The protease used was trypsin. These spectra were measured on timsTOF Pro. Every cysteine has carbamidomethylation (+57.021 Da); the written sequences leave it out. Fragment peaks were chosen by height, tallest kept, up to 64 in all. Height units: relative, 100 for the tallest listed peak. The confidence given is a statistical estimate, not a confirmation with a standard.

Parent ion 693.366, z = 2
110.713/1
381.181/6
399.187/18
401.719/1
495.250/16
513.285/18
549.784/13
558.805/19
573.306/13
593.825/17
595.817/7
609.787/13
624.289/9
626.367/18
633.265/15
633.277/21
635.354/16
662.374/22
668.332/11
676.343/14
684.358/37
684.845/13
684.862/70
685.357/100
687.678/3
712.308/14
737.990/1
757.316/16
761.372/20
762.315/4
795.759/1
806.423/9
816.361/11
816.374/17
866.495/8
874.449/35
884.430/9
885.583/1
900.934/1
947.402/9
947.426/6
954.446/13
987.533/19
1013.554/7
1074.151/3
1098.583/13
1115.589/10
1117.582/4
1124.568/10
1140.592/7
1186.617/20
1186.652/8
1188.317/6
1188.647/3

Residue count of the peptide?
12 residues long.

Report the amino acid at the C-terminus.
Arginine, symbol R.

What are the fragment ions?
y5 = 633.277, y6 +K = 761.372, y7 +L = 874.449, y8 +L = 987.533, y9 +Q = 1115.589, y10 +A = 1186.652, y10(2+) = 593.825, b4 = 399.187, b10 = 1140.592, y9-NH3 = 1098.583, y9-NH3(2+) = 549.784, b4-H2O = 381.181, b5-NH3 = 495.250, precursor-H2O(2+) = 684.358, precursor-NH3(2+) = 684.862

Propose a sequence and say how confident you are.
QAAQLLKEEEAR
Assignment confidence: confident, 99%